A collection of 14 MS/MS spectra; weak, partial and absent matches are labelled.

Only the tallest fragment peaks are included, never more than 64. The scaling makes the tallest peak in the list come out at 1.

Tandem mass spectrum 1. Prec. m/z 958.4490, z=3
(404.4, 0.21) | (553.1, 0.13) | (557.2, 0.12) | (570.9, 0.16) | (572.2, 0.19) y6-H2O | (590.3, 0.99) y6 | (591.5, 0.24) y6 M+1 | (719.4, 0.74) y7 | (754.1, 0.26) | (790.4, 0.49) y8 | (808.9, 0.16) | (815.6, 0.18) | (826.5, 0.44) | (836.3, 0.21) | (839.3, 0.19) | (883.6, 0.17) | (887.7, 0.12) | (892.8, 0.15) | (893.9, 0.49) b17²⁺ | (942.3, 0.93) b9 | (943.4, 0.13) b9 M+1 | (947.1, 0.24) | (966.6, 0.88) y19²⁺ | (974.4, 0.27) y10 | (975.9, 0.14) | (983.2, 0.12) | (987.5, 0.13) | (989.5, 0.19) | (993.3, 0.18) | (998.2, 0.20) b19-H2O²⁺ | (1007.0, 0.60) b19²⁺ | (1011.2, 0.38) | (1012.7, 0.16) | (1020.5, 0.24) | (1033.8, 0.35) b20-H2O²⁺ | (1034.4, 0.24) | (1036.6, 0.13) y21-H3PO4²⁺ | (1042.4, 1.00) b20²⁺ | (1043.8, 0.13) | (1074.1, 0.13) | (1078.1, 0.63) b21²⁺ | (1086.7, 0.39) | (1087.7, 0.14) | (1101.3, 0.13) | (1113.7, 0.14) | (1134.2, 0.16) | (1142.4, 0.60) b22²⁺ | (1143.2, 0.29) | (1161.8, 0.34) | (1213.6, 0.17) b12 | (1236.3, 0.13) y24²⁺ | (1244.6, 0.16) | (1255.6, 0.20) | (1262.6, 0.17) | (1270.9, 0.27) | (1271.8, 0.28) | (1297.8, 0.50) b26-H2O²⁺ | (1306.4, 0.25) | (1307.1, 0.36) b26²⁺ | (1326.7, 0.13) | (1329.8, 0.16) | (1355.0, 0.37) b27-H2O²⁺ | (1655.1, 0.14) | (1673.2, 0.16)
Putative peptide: TSLTSVDS[Phospho]ASPSPAYELLLAAEGEAADK
Confidence: 0.20
Other contenders: TSLTS[Phospho]VDSASPSPAYELLLAAEGEAADK, probability 0.20; TS[Phospho]LTSVDSASPSPAYELLLAAEGEAADK, probability 0.20; T[Phospho]SLTSVDSASPSPAYELLLAAEGEAADK, probability 0.15
The doubt is over which residue is modified.
Neutral mass: 2872.325 Da

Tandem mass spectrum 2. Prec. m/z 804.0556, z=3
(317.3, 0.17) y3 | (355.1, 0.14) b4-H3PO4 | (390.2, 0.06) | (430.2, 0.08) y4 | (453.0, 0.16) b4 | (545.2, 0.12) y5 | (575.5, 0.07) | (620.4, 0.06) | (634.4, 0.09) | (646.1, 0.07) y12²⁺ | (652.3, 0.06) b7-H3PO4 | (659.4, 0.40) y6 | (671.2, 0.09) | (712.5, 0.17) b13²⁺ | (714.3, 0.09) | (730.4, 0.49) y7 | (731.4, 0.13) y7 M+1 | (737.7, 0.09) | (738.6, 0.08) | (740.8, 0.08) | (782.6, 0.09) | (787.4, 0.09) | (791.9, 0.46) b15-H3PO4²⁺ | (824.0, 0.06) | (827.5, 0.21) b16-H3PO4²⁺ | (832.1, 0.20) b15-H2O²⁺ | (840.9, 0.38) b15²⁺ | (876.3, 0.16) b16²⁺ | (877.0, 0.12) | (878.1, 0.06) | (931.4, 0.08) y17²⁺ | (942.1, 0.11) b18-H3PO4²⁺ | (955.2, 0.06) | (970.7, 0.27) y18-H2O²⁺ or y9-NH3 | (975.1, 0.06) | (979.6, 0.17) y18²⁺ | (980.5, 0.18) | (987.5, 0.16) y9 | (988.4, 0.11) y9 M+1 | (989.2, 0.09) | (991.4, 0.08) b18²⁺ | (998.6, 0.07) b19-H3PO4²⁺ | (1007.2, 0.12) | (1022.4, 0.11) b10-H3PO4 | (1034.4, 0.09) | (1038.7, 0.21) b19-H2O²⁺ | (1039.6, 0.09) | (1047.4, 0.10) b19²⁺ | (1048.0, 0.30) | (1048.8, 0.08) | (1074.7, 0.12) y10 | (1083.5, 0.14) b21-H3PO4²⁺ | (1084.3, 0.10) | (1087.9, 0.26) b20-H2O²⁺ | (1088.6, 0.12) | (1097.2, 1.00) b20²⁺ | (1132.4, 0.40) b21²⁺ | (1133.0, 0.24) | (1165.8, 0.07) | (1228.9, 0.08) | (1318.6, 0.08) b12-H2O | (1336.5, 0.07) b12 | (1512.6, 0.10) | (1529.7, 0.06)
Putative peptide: VT[Phospho]TAPSLQELSESWAANDLVAK
Confidence: 0.65
Other contenders: VTT[Phospho]APSLQELSESWAANDLVAK, probability 0.25; VTTAPS[Phospho]LQELSESWAANDLVAK, probability 0.10
The doubt is over which residue is modified.
Neutral mass: 2409.145 Da

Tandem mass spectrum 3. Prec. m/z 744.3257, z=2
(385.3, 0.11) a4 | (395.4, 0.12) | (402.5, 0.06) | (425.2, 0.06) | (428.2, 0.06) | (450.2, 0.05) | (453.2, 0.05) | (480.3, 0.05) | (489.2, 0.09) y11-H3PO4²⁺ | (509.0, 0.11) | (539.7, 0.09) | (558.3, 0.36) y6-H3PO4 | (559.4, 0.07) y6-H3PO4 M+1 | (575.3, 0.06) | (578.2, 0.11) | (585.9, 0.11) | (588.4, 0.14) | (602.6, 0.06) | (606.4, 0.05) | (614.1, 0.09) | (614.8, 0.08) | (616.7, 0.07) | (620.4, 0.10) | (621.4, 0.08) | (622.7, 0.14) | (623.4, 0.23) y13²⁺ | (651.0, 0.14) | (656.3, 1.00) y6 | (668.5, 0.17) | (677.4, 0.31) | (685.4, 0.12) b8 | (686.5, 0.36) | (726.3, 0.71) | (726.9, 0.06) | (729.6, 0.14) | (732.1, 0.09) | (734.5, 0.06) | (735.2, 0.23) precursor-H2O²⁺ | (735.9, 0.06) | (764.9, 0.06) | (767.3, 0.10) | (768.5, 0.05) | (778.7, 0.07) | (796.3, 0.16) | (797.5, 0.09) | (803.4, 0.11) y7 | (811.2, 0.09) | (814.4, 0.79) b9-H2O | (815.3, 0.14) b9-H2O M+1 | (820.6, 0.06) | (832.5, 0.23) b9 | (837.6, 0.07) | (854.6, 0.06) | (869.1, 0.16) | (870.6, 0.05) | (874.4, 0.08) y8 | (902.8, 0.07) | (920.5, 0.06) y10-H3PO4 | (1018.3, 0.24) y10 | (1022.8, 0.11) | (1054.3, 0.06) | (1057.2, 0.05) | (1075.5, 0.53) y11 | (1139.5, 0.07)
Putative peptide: ELGLGGSAM[Oxidation]PS[Phospho]TGSK
Confidence: 0.45
Other contenders: ELGLGGSAM[Oxidation]PSTGS[Phospho]K, probability 0.25; ELGLGGSAM[Oxidation]PST[Phospho]GSK, probability 0.25
The doubt is over which residue is modified.
Neutral mass: 1486.637 Da

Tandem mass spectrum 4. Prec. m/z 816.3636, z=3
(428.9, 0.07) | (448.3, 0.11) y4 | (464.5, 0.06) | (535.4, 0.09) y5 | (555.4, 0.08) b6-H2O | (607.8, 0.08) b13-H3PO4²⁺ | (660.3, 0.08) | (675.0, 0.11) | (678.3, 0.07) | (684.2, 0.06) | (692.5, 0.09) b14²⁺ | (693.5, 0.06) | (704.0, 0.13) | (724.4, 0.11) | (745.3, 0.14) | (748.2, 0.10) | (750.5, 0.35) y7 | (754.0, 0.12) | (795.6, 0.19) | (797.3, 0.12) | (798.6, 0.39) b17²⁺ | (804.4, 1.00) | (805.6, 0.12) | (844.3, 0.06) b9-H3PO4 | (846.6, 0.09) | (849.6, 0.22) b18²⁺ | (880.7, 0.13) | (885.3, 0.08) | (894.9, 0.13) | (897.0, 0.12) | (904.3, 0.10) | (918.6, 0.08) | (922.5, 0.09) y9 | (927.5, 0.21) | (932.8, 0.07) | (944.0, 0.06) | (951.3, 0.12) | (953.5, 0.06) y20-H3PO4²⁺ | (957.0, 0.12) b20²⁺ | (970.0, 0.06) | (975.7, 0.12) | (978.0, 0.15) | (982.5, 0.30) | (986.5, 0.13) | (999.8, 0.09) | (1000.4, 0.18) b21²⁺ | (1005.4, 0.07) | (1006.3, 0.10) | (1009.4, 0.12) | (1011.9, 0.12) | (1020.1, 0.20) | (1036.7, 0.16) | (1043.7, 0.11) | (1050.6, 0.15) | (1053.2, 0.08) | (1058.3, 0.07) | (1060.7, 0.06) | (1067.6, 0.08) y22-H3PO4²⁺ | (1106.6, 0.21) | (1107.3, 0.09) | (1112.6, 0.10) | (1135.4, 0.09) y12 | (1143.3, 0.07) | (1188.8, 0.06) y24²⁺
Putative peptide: AGSLDES[Phospho]MAEAVAAAAATNTSATTR
Confidence: 0.65
Other contenders: AGS[Phospho]LDESMAEAVAAAAATNTSATTR, probability 0.20
The doubt is over which residue is modified.
Neutral mass: 2446.069 Da

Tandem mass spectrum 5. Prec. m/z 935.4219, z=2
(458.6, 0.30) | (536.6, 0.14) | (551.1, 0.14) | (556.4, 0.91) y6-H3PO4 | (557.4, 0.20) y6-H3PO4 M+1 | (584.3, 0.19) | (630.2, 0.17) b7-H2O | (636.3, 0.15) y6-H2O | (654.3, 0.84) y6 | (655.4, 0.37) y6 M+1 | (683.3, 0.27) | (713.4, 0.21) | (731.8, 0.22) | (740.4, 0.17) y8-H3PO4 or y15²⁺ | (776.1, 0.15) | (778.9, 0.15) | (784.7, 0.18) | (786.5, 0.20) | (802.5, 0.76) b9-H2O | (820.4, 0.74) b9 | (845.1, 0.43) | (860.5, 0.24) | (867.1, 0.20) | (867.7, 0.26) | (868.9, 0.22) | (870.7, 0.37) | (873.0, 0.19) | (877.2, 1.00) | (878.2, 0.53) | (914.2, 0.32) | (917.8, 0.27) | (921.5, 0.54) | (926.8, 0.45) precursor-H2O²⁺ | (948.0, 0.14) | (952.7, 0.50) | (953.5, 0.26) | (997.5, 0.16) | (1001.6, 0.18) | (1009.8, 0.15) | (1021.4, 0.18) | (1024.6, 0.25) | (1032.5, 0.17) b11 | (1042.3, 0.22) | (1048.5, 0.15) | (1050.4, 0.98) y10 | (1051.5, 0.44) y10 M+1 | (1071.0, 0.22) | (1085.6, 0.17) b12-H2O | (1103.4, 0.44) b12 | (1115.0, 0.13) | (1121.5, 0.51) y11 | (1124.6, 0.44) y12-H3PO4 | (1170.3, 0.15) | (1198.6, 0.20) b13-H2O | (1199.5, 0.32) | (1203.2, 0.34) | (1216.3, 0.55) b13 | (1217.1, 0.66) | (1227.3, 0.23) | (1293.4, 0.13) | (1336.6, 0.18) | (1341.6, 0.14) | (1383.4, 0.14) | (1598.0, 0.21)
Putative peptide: FGEGGSLTAPDALPS[Phospho]AGSR
Confidence: 0.50
Other contenders: FGEGGSLTAPDALPSAGS[Phospho]R, probability 0.45
The doubt is over which residue is modified.
Neutral mass: 1868.829 Da

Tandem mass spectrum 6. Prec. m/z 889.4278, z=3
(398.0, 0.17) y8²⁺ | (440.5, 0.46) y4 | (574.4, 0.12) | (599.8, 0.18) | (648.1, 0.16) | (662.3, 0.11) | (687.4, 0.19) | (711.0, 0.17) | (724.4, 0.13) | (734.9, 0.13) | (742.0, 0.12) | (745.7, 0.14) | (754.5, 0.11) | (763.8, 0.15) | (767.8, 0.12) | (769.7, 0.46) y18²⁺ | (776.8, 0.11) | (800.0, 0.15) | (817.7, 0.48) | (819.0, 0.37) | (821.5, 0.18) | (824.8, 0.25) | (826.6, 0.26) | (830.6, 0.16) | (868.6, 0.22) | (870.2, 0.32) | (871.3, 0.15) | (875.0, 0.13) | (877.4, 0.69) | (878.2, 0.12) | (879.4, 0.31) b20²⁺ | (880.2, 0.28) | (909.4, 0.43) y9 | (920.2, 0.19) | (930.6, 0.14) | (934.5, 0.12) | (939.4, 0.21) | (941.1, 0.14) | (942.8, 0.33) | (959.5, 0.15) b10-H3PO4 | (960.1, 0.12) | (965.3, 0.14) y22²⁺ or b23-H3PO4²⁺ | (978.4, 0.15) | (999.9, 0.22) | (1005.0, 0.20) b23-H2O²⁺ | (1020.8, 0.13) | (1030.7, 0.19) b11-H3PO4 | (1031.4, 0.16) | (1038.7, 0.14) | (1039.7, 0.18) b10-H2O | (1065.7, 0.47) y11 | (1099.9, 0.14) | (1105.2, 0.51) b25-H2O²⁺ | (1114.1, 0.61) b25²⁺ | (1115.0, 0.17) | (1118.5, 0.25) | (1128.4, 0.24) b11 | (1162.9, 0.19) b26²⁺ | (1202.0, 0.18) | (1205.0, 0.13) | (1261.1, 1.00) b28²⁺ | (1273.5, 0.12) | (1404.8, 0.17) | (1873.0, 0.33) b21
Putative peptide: S[Phospho]IGDLTAFTAASGGGAGSGVDPGSLPPVK
Confidence: 0.40
Other contenders: SIGDLT[Phospho]AFTAASGGGAGSGVDPGSLPPVK, probability 0.30; SIGDLTAFT[Phospho]AASGGGAGSGVDPGSLPPVK, probability 0.15
The doubt is over which residue is modified.
Neutral mass: 2665.262 Da

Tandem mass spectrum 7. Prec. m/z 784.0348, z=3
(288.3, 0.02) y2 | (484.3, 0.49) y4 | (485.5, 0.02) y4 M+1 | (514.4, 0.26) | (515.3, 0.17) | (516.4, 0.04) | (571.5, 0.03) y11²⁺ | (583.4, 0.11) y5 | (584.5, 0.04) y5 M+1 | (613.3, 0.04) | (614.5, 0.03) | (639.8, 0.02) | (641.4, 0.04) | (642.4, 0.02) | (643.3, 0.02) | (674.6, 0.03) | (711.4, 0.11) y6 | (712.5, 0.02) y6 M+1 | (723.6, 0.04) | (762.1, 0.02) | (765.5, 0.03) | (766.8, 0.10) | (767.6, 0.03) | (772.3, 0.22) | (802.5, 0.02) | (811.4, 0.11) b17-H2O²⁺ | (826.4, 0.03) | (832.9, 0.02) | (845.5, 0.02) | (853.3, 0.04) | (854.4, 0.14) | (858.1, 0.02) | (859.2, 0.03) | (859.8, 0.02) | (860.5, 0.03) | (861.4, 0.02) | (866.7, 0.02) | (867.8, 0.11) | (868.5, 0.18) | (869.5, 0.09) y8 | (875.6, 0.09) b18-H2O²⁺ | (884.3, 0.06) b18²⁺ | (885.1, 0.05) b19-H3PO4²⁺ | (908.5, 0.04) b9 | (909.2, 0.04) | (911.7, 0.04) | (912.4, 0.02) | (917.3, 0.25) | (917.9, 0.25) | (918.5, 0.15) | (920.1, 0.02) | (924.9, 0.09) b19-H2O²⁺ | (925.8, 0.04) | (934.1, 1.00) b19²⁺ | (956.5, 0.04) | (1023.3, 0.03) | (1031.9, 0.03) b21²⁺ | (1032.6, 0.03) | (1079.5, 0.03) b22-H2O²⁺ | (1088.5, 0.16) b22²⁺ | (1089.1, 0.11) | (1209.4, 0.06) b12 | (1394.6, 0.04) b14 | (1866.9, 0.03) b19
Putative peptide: VPLEAGS[Phospho]SSDGEGQSSAQVPVLR
Confidence: 0.55
Other contenders: VPLEAGSS[Phospho]SDGEGQSSAQVPVLR, probability 0.25; VPLEAGSSS[Phospho]DGEGQSSAQVPVLR, probability 0.10
The doubt is over which residue is modified.
Neutral mass: 2349.083 Da

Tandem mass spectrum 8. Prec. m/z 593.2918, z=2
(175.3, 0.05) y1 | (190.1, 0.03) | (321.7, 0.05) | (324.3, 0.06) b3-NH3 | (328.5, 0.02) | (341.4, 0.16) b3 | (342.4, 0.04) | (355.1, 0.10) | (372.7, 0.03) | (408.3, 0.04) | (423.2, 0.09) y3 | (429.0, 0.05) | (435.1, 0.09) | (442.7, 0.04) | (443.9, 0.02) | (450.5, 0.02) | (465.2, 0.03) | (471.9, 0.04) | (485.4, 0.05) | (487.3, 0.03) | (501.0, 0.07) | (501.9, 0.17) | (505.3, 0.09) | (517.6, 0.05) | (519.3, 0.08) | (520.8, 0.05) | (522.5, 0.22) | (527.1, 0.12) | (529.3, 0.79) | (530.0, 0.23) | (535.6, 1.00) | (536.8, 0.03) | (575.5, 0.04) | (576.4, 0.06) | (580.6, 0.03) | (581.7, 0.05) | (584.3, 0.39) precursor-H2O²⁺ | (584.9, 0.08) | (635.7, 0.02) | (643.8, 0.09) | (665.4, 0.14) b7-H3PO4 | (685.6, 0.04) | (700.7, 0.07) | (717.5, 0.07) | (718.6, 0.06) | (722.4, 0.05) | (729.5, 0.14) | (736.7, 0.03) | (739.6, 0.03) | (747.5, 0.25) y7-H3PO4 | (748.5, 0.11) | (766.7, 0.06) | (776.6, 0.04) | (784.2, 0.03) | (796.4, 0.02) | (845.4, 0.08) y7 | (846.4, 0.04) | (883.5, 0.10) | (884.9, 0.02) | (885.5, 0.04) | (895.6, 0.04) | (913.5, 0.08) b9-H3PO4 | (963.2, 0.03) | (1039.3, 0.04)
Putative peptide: LARPS[Phospho]SATFR
Confidence: 0.60
Other contenders: LARPSS[Phospho]ATFR, probability 0.35
The doubt is over which residue is modified.
Neutral mass: 1184.569 Da

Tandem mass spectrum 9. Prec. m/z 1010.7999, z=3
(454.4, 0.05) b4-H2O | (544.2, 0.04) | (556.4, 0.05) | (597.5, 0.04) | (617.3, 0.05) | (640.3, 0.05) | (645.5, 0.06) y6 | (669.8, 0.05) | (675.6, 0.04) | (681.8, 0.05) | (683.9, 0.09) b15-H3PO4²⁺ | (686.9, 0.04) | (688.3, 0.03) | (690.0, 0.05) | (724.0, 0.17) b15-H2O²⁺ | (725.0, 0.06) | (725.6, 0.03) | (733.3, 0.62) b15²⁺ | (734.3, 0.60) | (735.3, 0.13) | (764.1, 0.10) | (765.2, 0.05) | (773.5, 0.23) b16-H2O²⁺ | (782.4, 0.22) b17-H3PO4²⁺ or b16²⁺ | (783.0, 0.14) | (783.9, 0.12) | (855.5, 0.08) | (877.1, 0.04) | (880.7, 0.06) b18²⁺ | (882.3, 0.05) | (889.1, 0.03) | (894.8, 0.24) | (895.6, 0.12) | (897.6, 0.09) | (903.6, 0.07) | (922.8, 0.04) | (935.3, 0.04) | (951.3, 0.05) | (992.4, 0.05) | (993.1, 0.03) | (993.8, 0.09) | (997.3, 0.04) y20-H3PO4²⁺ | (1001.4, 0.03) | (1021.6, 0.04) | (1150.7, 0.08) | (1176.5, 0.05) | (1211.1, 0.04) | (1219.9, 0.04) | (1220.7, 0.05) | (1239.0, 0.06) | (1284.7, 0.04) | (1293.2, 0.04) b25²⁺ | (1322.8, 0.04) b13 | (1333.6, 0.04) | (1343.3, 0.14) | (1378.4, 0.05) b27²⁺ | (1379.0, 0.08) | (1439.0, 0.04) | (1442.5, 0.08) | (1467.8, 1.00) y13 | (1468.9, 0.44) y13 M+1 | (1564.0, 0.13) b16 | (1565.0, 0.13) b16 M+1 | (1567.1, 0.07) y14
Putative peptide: RLSDSNPAVGS[Phospho]SAAAVPVC[Carbamidomethyl]SEYSAQVAEK
Confidence: 0.30
Other contenders: RLSDSNPAVGSS[Phospho]AAAVPVC[Carbamidomethyl]SEYSAQVAEK, probability 0.25; RLS[Phospho]DSNPAVGSSAAAVPVC[Carbamidomethyl]SEYSAQVAEK, probability 0.20; RLSDS[Phospho]NPAVGSSAAAVPVC[Carbamidomethyl]SEYSAQVAEK, probability 0.15
The doubt is over which residue is modified.
Neutral mass: 3029.378 Da

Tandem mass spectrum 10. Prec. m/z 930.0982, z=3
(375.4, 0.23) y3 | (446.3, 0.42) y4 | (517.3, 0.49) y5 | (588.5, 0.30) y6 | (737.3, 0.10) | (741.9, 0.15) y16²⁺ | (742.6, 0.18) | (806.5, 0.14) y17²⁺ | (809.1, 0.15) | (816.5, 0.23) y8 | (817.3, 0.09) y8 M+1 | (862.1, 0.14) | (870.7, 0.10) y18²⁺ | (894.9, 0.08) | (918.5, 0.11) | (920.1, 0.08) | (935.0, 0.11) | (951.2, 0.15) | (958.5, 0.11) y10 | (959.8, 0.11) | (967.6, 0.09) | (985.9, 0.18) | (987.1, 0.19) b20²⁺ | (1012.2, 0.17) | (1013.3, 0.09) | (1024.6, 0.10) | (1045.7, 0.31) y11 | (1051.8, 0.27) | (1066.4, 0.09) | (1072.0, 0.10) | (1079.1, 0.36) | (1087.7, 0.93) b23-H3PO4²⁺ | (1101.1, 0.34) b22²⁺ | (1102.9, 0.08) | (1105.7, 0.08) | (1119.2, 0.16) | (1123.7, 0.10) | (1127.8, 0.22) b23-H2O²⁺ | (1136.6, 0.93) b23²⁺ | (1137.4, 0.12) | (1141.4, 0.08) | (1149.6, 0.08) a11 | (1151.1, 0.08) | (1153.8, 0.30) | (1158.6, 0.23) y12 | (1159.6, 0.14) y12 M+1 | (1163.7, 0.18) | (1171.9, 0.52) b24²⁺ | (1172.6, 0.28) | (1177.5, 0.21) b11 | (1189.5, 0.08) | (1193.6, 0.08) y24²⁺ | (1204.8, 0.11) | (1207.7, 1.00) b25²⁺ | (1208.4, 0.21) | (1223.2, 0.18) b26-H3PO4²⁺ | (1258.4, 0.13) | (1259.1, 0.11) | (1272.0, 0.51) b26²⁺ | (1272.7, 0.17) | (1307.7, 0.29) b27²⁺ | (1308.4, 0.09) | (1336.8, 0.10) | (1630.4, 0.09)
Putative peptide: SLTTS[Phospho]GS[Phospho]AALQEPGAVLSAAEVAAAEAR
Confidence: 0.20
Other contenders: S[Phospho]LTTSGS[Phospho]AALQEPGAVLSAAEVAAAEAR, probability 0.15; S[Phospho]LTTS[Phospho]GSAALQEPGAVLSAAEVAAAEAR, probability 0.15; SLTT[Phospho]SGS[Phospho]AALQEPGAVLSAAEVAAAEAR, probability 0.05
The doubt is over which residue is modified.
Neutral mass: 2787.273 Da

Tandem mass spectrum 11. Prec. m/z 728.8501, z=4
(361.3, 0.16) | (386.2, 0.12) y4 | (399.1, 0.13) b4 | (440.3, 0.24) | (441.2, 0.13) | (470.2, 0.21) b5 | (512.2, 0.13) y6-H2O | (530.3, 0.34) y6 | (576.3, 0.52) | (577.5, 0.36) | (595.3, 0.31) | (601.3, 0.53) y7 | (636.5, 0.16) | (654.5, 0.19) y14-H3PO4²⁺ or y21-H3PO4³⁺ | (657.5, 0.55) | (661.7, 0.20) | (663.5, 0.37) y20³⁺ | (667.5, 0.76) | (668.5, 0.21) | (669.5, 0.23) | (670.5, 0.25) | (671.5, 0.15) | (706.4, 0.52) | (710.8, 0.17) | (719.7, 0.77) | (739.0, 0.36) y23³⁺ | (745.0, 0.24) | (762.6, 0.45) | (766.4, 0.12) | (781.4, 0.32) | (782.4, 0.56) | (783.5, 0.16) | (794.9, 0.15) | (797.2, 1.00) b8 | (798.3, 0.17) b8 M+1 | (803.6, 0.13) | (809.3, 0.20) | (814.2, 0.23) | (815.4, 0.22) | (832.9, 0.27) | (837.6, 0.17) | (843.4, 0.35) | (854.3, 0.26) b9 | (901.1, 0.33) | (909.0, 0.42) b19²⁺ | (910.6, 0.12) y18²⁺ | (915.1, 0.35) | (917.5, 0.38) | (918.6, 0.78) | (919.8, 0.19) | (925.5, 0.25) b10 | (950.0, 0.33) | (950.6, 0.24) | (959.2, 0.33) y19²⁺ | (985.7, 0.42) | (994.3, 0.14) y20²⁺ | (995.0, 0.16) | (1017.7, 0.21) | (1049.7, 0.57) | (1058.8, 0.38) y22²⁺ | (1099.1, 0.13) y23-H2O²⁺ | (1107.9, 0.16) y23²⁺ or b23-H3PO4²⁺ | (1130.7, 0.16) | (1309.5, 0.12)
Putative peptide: AVDLADLVGAAPAELTAAS[Phospho]SKLS[Phospho]AGSGPGR
Confidence: 0.30
Other contenders: AVDLADLVGAAPAELTAASS[Phospho]KLS[Phospho]AGSGPGR, probability 0.15; AVDLADLVGAAPAELTAAS[Phospho]S[Phospho]KLSAGSGPGR, probability 0.15; AVDLADLVGAAPAELT[Phospho]AASSKLS[Phospho]AGSGPGR, probability 0.15
The doubt is over which residue is modified.
Neutral mass: 2911.371 Da

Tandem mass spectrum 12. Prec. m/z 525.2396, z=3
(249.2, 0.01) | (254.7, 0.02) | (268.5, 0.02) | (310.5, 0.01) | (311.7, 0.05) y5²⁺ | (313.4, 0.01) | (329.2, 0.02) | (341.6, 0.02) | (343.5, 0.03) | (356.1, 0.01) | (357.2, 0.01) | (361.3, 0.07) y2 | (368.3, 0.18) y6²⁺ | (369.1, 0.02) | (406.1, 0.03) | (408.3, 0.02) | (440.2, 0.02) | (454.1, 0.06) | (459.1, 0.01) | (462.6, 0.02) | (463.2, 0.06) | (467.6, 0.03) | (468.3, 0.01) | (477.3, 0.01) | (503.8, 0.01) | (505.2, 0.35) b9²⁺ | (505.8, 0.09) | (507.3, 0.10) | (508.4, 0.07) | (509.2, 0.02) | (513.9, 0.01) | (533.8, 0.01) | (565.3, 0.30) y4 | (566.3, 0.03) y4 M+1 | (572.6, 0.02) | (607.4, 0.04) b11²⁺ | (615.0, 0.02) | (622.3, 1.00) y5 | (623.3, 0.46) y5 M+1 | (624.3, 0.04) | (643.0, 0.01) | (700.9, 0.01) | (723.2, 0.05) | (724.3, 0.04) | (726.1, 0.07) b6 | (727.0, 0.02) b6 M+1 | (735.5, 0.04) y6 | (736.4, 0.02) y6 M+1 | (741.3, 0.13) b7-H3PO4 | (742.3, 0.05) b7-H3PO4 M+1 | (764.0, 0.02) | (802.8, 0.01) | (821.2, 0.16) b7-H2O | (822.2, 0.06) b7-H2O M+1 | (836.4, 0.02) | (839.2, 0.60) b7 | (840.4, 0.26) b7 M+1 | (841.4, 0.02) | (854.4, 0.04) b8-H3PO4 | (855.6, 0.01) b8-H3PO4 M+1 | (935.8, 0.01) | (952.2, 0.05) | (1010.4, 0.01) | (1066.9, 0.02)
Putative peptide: QTS[Phospho]VDDLLGGFWR
Confidence: 0.65
Other contenders: QT[Phospho]SVDDLLGGFWR, probability 0.30
The doubt is over which residue is modified.
Neutral mass: 1572.697 Da

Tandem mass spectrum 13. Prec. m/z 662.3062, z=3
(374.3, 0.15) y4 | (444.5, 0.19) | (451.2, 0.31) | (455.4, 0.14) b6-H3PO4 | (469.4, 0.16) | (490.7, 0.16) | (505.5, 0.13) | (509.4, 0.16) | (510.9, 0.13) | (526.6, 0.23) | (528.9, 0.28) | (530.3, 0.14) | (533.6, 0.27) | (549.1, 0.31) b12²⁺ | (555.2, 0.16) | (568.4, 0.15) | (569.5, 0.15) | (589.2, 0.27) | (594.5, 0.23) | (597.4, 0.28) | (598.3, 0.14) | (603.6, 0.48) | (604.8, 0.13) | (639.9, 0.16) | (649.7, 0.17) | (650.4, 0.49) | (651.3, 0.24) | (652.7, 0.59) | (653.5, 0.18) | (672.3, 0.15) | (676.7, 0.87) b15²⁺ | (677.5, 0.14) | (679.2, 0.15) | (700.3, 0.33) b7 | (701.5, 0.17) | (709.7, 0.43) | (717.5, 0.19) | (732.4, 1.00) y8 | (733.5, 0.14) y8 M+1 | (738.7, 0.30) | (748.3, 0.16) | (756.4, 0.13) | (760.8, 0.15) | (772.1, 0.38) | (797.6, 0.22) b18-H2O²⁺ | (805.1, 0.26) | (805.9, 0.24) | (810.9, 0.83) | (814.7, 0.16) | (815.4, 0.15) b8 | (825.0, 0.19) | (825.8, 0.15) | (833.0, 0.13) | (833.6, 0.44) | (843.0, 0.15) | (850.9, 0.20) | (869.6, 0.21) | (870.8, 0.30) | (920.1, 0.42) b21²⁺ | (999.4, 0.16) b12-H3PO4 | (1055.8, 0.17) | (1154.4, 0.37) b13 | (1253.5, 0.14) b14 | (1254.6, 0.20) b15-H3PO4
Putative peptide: TGS[Phospho]VGAM[Oxidation]DPGGAGVVGTTGGLK
Confidence: 0.55
Other contenders: T[Phospho]GSVGAM[Oxidation]DPGGAGVVGTTGGLK, probability 0.35
The doubt is over which residue is modified.
Neutral mass: 1983.897 Da

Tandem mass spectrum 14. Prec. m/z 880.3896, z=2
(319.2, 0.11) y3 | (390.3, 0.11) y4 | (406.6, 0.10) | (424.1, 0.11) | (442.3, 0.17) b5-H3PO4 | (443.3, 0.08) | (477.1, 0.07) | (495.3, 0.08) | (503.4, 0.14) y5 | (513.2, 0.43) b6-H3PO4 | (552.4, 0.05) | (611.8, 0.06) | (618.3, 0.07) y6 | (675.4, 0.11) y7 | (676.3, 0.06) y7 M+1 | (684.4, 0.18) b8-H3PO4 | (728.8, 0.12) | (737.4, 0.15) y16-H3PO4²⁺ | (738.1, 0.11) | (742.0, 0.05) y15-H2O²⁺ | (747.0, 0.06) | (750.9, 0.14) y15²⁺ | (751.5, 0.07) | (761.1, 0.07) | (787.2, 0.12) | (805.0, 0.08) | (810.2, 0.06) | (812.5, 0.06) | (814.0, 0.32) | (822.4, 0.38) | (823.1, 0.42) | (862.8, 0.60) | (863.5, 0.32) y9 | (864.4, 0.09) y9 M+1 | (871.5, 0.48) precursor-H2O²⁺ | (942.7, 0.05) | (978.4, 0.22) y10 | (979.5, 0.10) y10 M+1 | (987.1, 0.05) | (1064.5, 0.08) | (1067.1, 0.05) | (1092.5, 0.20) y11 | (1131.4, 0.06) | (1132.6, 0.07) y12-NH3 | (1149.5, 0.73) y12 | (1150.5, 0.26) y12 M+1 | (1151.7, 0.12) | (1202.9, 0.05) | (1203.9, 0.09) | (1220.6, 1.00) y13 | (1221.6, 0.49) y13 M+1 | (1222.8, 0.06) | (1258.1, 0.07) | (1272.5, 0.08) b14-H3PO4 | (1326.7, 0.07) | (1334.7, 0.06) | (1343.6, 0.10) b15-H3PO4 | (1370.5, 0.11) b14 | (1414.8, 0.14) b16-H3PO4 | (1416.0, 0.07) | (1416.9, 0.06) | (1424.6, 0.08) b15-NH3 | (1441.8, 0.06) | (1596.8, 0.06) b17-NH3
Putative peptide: STAS[Phospho]IAGNDSTGDLAATK
Confidence: 0.85
Other contenders: S[Phospho]TASIAGNDSTGDLAATK, probability 0.10
The doubt is over which residue is modified.
Neutral mass: 1758.765 Da

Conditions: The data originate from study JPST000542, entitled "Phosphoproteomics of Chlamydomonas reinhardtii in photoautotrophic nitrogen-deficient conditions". The study asks which phosphorylation events depend on the kinase TAR1 in Chlamydomonas reinhardtii under photoautotrophic nitrogen-deficient conditions with air containing 5% CO2. Wild type, the tar1-1 mutant and a third line (C1, probably a complemented line) were sampled at 0, 0.5 and 6 h, with four replicates each, for phosphoproteomics. Digestion of the proteins employed trypsin. Instrument: LTQ Orbitrap. Low-resolution MS/MS; allow 0.5 m/z on fragment masses.